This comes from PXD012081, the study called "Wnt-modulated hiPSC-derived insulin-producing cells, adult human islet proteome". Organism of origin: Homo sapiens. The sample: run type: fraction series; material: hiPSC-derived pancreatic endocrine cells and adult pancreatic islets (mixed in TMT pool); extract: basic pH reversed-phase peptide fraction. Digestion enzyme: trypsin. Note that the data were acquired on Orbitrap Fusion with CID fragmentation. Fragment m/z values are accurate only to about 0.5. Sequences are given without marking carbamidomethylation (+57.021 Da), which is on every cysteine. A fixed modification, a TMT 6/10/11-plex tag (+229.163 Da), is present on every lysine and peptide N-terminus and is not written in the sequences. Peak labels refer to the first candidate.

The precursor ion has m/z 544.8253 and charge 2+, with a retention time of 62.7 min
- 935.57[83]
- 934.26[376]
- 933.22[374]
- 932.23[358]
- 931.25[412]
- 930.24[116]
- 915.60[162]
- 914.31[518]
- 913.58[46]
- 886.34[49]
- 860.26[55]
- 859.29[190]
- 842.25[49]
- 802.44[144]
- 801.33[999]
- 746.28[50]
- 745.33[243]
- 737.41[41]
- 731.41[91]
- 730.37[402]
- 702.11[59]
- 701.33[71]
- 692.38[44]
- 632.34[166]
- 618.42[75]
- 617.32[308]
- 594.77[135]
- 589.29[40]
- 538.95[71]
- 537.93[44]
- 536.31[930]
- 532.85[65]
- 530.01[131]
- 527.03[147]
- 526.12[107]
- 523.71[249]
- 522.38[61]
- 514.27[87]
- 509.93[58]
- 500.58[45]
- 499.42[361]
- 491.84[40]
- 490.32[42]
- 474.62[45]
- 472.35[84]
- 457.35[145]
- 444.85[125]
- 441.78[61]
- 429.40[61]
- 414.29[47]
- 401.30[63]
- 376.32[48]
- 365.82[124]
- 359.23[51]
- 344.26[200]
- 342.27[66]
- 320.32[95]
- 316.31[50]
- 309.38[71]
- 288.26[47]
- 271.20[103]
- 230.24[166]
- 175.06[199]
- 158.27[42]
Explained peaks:
y1 +R	175.06
y2 +L	288.26
y3 +A	359.23
y4 +L	472.35
y5 +C	632.34
y6 +L	745.33
b1 +N	344.26
b2 +L	457.35
b3 +C	617.32
b4 +L	730.37
b5 +A	801.33
b6 +L	914.31
y2-NH3	271.20
y3-NH3	342.27
a1	316.31
a2	429.40
a3	589.29
b3 M+1	618.42
b4 M+1	731.41
y6 M+1	746.28
b5 M+1	802.44
Assignment: NLCLALR
Reliability: confident, 99%
Molecular formula: C44[13C]4H86N13[15N]O12S
Matched intensity: 40%
Cleavages seen: 6 of 6
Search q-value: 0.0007
Precursor neutral mass: 1087.636 Da
Stretches of unproven order: none